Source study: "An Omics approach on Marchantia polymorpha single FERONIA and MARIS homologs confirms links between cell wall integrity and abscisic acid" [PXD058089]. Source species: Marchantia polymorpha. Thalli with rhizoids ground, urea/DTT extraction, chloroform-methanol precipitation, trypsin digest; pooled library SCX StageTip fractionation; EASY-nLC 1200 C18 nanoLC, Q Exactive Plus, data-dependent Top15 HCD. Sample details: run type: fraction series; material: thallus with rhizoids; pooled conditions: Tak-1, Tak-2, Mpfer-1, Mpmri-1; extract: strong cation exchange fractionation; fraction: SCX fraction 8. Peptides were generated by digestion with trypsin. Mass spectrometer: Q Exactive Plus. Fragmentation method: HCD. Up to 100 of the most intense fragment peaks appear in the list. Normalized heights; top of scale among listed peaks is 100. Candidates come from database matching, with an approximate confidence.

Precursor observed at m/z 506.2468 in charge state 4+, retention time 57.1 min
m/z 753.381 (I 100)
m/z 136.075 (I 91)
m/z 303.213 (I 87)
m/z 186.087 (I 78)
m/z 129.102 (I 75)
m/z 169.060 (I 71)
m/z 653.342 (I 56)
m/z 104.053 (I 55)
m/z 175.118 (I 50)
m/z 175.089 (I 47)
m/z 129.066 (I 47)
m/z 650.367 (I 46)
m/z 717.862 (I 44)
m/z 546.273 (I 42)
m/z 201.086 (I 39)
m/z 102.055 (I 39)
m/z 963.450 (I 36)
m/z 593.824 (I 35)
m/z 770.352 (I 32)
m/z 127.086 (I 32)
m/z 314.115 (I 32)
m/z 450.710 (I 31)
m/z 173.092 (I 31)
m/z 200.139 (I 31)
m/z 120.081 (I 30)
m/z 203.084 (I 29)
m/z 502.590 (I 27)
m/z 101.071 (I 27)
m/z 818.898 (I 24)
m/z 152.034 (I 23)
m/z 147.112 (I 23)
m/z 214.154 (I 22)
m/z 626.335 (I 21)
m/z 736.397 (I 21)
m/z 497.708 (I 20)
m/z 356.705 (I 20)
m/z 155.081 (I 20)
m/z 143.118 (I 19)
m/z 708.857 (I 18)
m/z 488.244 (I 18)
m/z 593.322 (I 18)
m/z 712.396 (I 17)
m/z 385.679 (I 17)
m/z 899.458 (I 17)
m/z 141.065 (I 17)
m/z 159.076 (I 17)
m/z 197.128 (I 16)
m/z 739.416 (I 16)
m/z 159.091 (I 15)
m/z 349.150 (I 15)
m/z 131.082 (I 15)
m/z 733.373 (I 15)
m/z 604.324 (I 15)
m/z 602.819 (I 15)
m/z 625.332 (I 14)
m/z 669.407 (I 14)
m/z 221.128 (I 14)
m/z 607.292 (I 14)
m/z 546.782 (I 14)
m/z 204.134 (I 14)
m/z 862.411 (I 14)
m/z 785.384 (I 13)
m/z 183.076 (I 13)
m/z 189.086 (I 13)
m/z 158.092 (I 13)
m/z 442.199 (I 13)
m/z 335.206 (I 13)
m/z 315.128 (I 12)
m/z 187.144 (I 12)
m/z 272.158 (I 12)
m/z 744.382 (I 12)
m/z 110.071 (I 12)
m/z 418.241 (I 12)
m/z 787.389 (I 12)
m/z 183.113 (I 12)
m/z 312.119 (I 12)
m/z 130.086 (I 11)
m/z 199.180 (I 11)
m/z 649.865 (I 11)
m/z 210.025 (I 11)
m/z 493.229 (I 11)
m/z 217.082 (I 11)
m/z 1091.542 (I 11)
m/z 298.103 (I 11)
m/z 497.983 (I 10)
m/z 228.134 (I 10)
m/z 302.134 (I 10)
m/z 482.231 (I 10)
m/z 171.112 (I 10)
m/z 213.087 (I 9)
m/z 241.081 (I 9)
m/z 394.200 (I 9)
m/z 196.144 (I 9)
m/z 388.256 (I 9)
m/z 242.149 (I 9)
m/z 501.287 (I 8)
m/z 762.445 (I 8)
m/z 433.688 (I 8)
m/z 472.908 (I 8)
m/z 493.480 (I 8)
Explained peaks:
175.118  y1 +R
303.213  y2 +K
418.241  y3 +D
604.324  y4 +W
862.411  y6 +EE
963.450  y7 +T
482.231  y7^2
1091.542  y8 +K
546.273  y8^2
602.819  y9^2 +L
653.342  y10^2 +T
717.862  y11^2 +E
753.381  y12^2 +A
502.590  y12^3
818.898  y13^2 +M
186.087  b2 +GQ
315.128  b3 +E
708.857  y11-H2O^2
744.382  y12-H2O^2
169.060  b2-NH3
298.103  b3-NH3
158.092  a2
302.134  AET internal
101.071  imm. Q
102.055  imm. E
104.053  imm. M
159.091  imm. W
Possible identities:
#1 GQEAMAETLKTEEWDKR (99%)
Precursor mass error: +2.8 ppm
Intensity explained: 39%
Bonds covered: 14 of 16
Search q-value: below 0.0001
Protein's organism: Marchantia polymorpha